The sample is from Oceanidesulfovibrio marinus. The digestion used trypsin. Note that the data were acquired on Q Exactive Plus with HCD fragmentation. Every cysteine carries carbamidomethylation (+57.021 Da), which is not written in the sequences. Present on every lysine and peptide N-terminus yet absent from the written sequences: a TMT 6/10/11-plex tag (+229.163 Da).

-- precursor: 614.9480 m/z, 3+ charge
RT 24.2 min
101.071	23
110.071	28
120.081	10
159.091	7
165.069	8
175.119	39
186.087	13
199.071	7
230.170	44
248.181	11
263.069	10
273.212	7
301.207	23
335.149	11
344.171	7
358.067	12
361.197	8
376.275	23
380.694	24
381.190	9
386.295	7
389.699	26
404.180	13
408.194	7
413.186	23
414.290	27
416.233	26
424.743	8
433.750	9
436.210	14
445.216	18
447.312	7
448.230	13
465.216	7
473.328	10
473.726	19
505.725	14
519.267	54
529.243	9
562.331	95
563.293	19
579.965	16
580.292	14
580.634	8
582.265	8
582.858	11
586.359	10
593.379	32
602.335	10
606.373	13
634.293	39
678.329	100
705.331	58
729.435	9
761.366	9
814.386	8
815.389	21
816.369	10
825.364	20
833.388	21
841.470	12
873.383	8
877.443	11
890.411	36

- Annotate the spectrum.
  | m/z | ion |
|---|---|
| 678.329 | b4 |
| 705.331 | y6 |
| 519.267 | y4 |
| 230.170 | intact tag |
| 634.293 | y5 |
| 175.119 | y1 |
| 890.411 | y8 |
| 416.233 | b2 |
| 101.071 | immonium Q |
| 833.388 | y7 |
| 825.364 | b5 |
| 186.087 | QG internal |
| 448.230 | y3 |
| 263.069 | DM[Oxidation] internal |
| 120.081 | immonium F |
| 816.369 | y7-NH3 |
| 761.366 | b5-CH4SO |
| 873.383 | y8-NH3 |
| 361.197 | y2 |
| 408.194 | y7-H2O++ |
| 159.091 | immonium W |
| 344.171 | y2-NH3 |

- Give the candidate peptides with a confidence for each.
  GEFDM[Oxidation]QGQADASWR
Posterior probability: 0.99
Other possibilities: -

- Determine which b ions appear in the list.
  b2, b4 and b5.

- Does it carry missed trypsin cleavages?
  No missed sites.

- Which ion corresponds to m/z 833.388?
  Peak m/z 833.388 -> y7: the last 7 residues (QADASWR), charge 1+.